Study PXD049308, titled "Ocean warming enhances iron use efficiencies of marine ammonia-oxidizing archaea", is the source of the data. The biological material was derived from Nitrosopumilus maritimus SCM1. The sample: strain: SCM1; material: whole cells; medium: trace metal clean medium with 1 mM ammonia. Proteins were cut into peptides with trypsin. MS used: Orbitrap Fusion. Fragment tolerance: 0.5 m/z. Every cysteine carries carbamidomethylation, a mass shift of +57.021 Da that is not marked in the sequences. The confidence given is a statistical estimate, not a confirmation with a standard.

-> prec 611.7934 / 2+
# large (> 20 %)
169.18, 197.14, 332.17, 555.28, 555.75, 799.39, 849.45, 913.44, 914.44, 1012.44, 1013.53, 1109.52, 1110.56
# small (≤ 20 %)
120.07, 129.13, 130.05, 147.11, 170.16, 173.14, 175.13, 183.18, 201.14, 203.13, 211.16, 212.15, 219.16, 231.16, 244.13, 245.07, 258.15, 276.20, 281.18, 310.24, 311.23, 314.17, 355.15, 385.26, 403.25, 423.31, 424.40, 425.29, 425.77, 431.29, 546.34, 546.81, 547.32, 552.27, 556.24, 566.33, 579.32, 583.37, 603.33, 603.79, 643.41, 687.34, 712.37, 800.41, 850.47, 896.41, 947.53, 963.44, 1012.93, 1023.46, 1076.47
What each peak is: 555.28 y9(2+); 913.44 y7; 1012.44 y8; 914.44 y7 M+1; 1109.52 y9; 1110.56 y9 M+1; 799.39 y6; 211.16 b2; 147.11 y1; 183.18 a2; 129.13 y1-H2O; 800.41 b7; 310.24 b3; 423.31 y3; 120.07 imm F; 643.41 a6; 712.37 y5; 896.41 y7-NH3; 276.20 y2; 258.15 y2-H2O; 552.27 y4; 947.53 b8; 1076.47 b9
Potential peptides:
1. IPVNSCEFEK 99%
Modifications: only the fixed ones
Monoisotopic mass: 1221.5700 Da
Cleavages seen: 9 of 9
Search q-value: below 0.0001
Taxon: Nitrosopumilus maritimus
Neutral mass: 1221.572 Da